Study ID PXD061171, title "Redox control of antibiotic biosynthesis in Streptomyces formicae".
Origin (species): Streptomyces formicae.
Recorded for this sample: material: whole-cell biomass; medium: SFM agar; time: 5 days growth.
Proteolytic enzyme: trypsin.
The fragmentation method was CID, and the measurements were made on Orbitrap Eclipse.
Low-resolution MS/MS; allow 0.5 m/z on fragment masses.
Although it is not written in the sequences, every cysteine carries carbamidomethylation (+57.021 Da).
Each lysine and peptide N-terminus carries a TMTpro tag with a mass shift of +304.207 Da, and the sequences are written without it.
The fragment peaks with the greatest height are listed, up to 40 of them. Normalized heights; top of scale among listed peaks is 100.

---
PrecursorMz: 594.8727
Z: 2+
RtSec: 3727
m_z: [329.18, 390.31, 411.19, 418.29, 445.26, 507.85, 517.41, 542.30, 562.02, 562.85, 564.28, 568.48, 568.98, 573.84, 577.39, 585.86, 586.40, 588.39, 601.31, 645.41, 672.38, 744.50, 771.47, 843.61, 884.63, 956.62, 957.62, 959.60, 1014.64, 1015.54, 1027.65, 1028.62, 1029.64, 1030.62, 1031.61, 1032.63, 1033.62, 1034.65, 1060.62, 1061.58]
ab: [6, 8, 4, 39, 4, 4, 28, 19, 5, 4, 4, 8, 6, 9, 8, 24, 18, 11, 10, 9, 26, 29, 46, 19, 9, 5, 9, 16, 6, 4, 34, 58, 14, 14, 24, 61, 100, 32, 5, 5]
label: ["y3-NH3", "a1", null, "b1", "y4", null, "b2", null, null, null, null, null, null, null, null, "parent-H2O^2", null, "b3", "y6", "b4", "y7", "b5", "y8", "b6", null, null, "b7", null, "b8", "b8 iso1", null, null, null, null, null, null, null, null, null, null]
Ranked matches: {"LVAGVVNGR": "near certain, 99%"}
PTMs: only the fixed ones
Theoretical neutral mass: 1187.7311 Da
Precursor mass error: -0.2 ppm
Share of listed intensity explained: 37%
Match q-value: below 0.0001